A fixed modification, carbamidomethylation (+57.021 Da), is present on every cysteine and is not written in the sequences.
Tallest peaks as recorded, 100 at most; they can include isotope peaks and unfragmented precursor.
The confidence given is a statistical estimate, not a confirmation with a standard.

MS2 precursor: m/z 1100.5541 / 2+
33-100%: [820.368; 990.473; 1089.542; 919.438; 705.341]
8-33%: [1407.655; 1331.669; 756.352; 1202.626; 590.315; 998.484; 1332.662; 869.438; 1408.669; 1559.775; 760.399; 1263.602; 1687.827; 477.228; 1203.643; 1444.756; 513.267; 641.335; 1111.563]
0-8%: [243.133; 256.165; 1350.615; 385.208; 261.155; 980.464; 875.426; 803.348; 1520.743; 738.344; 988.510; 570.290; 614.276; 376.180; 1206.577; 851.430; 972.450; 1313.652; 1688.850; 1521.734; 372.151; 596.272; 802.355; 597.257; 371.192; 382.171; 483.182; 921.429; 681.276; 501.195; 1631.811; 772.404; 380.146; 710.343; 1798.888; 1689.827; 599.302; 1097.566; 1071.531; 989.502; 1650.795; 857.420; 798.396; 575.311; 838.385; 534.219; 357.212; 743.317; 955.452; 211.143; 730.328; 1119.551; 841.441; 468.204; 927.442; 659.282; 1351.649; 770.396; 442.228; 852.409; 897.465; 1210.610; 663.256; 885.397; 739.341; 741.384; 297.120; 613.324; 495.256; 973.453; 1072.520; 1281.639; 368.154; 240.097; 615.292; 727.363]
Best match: AALEQGADIEIVAVN[Deamidated]DLTDNK
Confidence: almost certain, 99%
Mods: deamidation on N15
Elemental formula: C93H154N24O37
Monoisotopic mass: 2199.0907 Da
Explained intensity: 70%
Stretches of unproven order: A1-L3, N20-K21
Peaks accounted for: y7 (820.368), y9 (990.473), y10 (1089.542), y8 (919.438), y6 (705.341), y12 (1331.669), b8 (756.352), y11 (1202.626), y5 (590.315), b10 (998.484), y12 isotope (1332.662), b9 (869.438), y14 (1559.775), y16 (1687.827), y4 (477.228), y13 (1444.756), b5 (513.267), b11 (1111.563), internal-LE (243.133), b3 (256.165), b4 (385.208), y2 (261.155), b10-H2O (980.464), y7-NH3 (803.348), b8-H2O (738.344), b6 (570.290), y3 (376.180), b9-H2O (851.430), y12-H2O (1313.652), internal-QGAD (372.151), y7-H2O (802.355), internal-LEQ (371.192), y17-NH3 (1798.888), y10-H2O (1071.531), a4 (357.212), a9 (841.441), internal-ALEQ (442.228), b9-NH3 (852.409), b5-H2O (495.256), y10-NH3 (1072.520)

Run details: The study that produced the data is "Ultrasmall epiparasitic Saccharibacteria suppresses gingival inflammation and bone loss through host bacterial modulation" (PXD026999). Species of origin: Schaalia odontolytica. The protease here was trypsin. Instrument | Orbitrap Fusion.